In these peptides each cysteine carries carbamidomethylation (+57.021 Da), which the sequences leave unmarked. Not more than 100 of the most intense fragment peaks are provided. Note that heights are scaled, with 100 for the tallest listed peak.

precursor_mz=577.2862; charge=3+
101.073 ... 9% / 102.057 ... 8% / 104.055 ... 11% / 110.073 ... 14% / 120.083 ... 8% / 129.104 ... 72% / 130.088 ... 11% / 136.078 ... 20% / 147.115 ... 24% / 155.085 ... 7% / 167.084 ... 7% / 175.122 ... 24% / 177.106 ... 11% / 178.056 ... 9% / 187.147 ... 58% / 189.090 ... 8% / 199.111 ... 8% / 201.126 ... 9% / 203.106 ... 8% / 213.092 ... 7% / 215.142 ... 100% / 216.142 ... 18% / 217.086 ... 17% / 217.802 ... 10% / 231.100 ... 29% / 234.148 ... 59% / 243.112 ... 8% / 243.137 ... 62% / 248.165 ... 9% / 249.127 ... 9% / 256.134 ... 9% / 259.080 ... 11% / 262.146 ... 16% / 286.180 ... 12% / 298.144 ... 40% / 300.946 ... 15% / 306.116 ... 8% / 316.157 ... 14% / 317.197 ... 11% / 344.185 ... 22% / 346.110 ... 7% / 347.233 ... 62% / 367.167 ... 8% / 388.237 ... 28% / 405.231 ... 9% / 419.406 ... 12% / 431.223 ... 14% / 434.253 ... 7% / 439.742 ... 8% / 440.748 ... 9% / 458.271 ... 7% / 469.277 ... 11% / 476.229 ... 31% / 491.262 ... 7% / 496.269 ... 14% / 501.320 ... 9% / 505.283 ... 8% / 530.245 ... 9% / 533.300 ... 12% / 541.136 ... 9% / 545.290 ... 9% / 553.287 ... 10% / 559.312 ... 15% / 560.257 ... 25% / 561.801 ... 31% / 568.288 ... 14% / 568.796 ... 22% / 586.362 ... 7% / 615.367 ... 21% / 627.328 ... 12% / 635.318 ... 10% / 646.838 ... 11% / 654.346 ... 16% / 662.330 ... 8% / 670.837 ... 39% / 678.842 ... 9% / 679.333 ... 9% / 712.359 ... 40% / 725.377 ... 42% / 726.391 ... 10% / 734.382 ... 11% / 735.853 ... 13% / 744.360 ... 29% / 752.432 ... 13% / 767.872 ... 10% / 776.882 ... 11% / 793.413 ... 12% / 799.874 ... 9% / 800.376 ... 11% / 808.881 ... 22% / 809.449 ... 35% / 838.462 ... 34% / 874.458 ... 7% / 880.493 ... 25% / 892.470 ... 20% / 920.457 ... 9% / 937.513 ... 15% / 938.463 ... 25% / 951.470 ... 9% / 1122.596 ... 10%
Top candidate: IEMSM[Oxidation]NQAGHNIAAAR
Assignment confidence: 55%
Lower-ranked matches: IEM[Oxidation]SMNQAGHNIAAAR (40%)
Fragment matches under the best match: 101.073: immonium Q, 102.057: immonium E, 104.055: immonium M, 110.073: immonium H, 175.122: y1, 215.142: a2, 243.137: b2, 317.197: y3, 388.237: y4, 405.231: y8++, 440.748: y9++, 496.269: y10-NH3++, 501.320: y5, 553.287: y11-NH3++, 561.801: y11++, 615.367: y6, 635.318: y12++, 646.838: y13-CH4SO++, 678.842: y13++, 712.359: y14-CH4SO++, 744.360: y14++, 752.432: y7, 776.882: y15-CH4SO++, 799.874: y15-H2O++, 800.376: y15-H2O++ 13C, 808.881: y15++, 809.449: y8, 880.493: y9, 1122.596: y11
Likely interfering peptide: DTVLANEHVR [z=2] - 217.086: b2, 316.157: b3, 654.346: y5, 725.377: y6, 838.462: y7

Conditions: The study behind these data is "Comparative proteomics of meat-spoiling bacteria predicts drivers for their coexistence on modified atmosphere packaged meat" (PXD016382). Conditions of this sample: material: bacterial cells; medium: meat simulation medium; time: exponential growth phase. Enzyme: trypsin. Spectra were acquired by HCD fragmentation; the instrument was Q Exactive HF-X.